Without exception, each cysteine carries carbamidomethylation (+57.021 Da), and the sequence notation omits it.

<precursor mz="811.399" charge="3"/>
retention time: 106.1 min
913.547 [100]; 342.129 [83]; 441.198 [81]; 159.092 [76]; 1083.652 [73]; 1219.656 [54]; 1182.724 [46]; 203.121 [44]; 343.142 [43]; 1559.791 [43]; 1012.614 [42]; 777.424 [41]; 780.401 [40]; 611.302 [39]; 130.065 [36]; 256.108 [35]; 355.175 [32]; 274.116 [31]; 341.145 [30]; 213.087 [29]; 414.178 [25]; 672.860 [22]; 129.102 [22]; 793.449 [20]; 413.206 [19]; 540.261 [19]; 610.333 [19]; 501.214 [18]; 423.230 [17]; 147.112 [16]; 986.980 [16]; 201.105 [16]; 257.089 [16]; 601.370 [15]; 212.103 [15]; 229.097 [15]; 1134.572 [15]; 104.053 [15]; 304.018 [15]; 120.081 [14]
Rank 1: WSVSPMNAPNEPESIKLEFEK
Match confidence: 0.90
Modifications: none
Intensity explained: 41%
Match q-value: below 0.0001
Organism: Helicobacter cinaedi
Residues whose order the peaks leave open: W1-S2, V3-S4, P5-A8, P9-E11, P12-I15, K16-E18, F19-E20
Ions assigned: imm(W) 159.092, y10 1219.656, int PMN 343.142, y13 1559.791, y13^2+ 780.401, b2-H2O 256.108, b3-H2O 355.175, b2 274.116, int PNE 341.145, int PMNA 414.178, y1-H2O 129.102, y6 793.449, y10^2+ 610.333, y3 423.230, y1 147.112, y17^2+ 986.980, imm(M) 104.053, imm(F) 120.081

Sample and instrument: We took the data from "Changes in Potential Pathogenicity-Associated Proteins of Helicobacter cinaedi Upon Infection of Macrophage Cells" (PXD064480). Sample: Helicobacter cinaedi CCUG 18818 = ATCC BAA-847. The sample: strain: ATCC BAA-847. Protease for the digest: trypsin. Acquisition was done on Q Exactive HF.